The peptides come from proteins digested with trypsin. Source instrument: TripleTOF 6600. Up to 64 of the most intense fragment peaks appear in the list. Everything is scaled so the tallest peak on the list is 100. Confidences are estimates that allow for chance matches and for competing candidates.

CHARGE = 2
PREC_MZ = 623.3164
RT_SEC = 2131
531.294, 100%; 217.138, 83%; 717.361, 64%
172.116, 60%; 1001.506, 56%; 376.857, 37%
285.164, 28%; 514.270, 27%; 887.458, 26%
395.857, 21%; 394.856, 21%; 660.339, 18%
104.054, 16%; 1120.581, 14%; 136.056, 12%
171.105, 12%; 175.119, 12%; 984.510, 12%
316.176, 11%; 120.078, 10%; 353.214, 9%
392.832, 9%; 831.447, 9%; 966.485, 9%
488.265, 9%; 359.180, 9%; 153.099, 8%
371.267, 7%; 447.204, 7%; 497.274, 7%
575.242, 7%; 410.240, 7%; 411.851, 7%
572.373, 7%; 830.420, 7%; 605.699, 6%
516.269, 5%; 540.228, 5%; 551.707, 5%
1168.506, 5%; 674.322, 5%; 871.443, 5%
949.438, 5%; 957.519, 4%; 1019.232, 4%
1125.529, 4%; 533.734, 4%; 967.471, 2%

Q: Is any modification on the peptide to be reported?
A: None.

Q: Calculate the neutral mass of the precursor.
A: 1244.618 Da, calculated as (m/z − 1.00728) × 2.

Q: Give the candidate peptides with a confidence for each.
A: MINGLGEPTTGR [very strong]

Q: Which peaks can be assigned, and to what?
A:
175.12 → y_1
531.29 → y_5
660.34 → y_6
717.36 → y_7
887.46 → y_9
1001.51 → y_10
359.18 → b_3
514.27 → y_5-17
217.14 → a_2
104.05 → immonium M